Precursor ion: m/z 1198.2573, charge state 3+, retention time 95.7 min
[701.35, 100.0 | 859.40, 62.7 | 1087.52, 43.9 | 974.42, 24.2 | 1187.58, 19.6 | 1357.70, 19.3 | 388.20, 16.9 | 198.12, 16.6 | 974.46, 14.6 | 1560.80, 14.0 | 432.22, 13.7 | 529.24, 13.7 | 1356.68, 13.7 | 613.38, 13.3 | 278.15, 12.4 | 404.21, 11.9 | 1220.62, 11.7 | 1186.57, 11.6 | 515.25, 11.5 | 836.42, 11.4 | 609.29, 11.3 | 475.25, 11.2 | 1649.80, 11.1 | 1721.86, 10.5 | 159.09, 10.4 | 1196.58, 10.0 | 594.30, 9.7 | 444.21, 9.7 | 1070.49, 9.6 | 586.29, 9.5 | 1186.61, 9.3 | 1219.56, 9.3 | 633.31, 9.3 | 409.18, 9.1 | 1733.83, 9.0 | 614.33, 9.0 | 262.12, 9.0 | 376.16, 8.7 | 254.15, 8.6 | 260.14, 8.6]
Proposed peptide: GATWVALHNGGGVGWGEVINGGFGLVLDGTPEAEQK
Reliability: 90%
Chemical formula: C161H242N44O50
Theoretical neutral mass: 3591.7746 Da
Matched intensity: 54%
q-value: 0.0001
Protein: Urocanate hydratase (Uroc1, D3ZIC2)
Taxon: Rattus norvegicus
Neutral mass: 3591.750 Da
Peak identities: internal-NGGF = 376.16, y3+ = 404.21, y4+ = 475.25, b5+ = 515.25, y5-H2O+ = 586.29, y6+ = 701.35, y8+ = 859.40, y9+ = 974.42, y10-NH3+ = 1070.49, y10+ = 1087.52, y11+ = 1186.61, b13+ = 1220.62, y13+ = 1356.68, y15+ = 1560.80, b17+ = 1649.80

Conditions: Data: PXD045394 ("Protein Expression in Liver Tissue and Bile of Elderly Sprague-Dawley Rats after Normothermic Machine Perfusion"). The sample originates from Rattus norvegicus. The sample: strain: Sprague-Dawley; material: liver tissue. The peptides come from proteins digested with trypsin. Recorded on impact II.